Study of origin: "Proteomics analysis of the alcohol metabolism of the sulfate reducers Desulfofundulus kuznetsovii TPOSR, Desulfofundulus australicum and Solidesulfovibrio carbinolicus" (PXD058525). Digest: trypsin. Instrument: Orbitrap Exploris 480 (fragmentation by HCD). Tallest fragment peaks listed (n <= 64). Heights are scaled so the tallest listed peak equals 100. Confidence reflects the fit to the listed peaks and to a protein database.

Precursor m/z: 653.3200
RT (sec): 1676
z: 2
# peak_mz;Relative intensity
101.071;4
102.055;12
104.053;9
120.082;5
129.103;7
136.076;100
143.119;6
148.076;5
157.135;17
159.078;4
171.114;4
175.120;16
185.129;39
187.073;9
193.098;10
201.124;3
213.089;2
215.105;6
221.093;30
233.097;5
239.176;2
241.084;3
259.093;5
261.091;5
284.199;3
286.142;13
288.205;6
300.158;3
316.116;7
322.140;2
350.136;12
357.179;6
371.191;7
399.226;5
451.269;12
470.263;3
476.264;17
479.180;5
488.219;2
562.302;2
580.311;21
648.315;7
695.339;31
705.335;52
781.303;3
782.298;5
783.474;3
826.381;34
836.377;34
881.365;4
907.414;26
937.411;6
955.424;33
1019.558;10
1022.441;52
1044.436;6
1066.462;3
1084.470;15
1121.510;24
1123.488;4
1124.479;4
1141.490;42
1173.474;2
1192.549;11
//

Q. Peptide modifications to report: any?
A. Modifications to report: none.

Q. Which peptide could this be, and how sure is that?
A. IAVDAMGGDFGPR
Confidence: near certain, 99%
Close rivals: -

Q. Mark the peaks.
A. 104.053 = M immonium; 120.082 = F immonium; 157.135 = a2; 175.120 = y1; 185.129 = b2; 284.199 = b3; 286.142 = int(AVD); 357.179 = int(AVDA); 399.226 = b4; 470.263 = b5; 476.264 = y4; 648.315 = y6; 705.335 = y7; 836.377 = y8; 907.414 = y9; 1022.441 = y10; 1121.510 = y11; 1192.549 = y12
Looks chimeric with: YGEEMDEYLR/2 at m/z 652.78, with 221.093 = b2; 288.205 = y2; 350.136 = b3; 451.269 = y3; 479.180 = b4; 580.311 = y4; 695.339 = y5; 826.381 = y6; 955.424 = y7; 1084.470 = y8; 1141.490 = y9